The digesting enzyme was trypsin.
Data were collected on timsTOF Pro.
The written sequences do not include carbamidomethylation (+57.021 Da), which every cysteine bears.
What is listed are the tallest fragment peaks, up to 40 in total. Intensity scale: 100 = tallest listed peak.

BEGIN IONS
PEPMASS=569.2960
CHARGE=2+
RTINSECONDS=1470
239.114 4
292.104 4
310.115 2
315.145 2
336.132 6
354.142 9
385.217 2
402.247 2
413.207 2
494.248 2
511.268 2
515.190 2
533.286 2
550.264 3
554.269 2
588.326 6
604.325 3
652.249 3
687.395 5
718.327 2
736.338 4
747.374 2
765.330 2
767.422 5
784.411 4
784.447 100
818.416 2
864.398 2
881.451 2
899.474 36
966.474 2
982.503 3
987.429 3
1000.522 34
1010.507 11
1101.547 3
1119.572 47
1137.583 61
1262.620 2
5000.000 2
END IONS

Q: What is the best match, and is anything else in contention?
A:
* HTDPVWQVR	almost certain, 99%

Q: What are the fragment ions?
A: 239.114 -> b2, 315.145 -> internal WQ, 336.132 -> b3-H2O, 354.142 -> b3, 385.217 -> y3-NH3, 402.247 -> y3, 413.207 -> internal TDPV, 511.268 -> internal PVWQ, 550.264 -> b5, 588.326 -> y4, 687.395 -> y5, 718.327 -> b6-H2O, 736.338 -> b6, 767.422 -> y6-NH3, 784.447 -> y6, 864.398 -> b7, 899.474 -> y7, 982.503 -> y8-H2O, 1000.522 -> y8, 1137.583 -> precursor

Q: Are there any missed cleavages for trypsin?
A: Count: 0.

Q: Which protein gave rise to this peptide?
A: Uncharacterized protein (EDS130_LOCUS40085, A0A815Q977, Adineta ricciae), residues 1032 to 1040; number of other genes with the same peptide: 21.

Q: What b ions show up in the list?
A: b2, b3, b5, b6 and b7.

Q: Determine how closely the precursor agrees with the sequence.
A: The theoretical value, m/z 569.2936, yields a relative error of +4.2 ppm.